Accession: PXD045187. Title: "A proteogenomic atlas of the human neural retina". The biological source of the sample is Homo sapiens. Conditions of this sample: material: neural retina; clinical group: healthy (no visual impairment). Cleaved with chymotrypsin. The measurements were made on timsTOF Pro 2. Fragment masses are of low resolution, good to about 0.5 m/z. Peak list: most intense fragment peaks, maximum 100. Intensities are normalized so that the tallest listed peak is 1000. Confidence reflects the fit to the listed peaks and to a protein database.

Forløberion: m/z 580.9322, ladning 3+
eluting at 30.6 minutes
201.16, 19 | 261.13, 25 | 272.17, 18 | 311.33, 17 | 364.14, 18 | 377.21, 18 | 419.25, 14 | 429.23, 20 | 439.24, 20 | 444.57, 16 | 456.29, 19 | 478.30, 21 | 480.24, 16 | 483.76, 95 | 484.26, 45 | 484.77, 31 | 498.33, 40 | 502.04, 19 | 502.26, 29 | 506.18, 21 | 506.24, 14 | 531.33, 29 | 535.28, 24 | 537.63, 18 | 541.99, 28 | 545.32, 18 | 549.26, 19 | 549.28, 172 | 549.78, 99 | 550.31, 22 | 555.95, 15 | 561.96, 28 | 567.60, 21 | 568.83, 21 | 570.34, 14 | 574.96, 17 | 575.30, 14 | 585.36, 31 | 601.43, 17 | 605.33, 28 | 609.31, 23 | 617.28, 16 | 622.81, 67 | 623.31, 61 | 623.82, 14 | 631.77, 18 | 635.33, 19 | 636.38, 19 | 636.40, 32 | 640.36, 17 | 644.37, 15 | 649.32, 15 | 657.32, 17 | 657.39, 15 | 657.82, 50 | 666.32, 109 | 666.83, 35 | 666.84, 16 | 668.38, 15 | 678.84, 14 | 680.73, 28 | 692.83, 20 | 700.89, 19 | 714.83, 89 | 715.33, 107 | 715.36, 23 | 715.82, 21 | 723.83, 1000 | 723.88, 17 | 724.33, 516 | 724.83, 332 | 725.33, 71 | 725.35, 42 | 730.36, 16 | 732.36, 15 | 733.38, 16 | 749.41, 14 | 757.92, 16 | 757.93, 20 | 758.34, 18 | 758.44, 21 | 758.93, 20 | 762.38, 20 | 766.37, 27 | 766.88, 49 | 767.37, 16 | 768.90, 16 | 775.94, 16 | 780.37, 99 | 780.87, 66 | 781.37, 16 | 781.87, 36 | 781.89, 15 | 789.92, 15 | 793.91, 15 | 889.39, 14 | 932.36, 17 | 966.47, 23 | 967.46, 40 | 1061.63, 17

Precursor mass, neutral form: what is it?
1739.775 Da, calculated as (m/z − 1.00728) × 3.

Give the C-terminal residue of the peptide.
The residue is tyrosine (Y).

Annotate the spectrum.
483.76 [b8^2+]; 498.33 [b4]; 549.28 [b9^2+]; 585.36 [b5]; 666.32 [b11^2+]; 714.83 [b12-18^2+]; 723.83 [b12^2+]; 780.37 [b13^2+]; 966.47 [b8]

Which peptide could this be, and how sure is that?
{"RDLISHDEMFSDIY": 0.99}

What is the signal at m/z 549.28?
The m/z 549.28 peak is b9^2+, meaning the first 9 residues (RDLISHDEM), charge 2+.

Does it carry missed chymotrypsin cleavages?
Yes, 2: after L3 and F10.

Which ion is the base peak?
The ion observed at m/z 723.83 is b12^2+. It represents the first 12 residues (RDLISHDEMFSD), charge 2+.